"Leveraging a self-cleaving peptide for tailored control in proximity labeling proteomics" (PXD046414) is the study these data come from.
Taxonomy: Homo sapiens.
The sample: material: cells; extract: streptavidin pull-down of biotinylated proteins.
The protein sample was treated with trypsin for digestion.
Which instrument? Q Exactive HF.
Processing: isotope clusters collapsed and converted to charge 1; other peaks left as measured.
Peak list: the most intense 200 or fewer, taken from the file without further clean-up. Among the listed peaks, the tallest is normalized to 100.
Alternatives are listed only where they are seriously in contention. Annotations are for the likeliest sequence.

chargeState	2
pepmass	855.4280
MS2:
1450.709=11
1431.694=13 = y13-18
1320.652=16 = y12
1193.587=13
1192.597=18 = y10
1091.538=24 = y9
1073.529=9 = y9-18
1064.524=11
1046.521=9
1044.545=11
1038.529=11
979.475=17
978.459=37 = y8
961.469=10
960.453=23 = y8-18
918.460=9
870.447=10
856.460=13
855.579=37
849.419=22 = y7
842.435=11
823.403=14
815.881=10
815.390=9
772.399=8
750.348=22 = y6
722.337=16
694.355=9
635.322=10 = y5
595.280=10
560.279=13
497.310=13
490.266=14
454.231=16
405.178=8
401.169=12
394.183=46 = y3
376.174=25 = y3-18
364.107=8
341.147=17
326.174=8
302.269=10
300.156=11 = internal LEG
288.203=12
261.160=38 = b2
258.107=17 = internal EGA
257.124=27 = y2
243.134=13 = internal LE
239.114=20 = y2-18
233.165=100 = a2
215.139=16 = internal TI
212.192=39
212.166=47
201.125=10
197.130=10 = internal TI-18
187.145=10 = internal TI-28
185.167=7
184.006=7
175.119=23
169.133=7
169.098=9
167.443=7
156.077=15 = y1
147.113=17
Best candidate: FLEGATIEVDQIHTH 99%
Mass error: -0.4 ppm | Backbone bonds with an ion: 11 of 14 | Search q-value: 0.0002 | Taxon: Homo sapiens | Peptide ends: one end was not made by the enzyme | Residues the ladder does not order: F1-L2, G4-A5, Q11-I12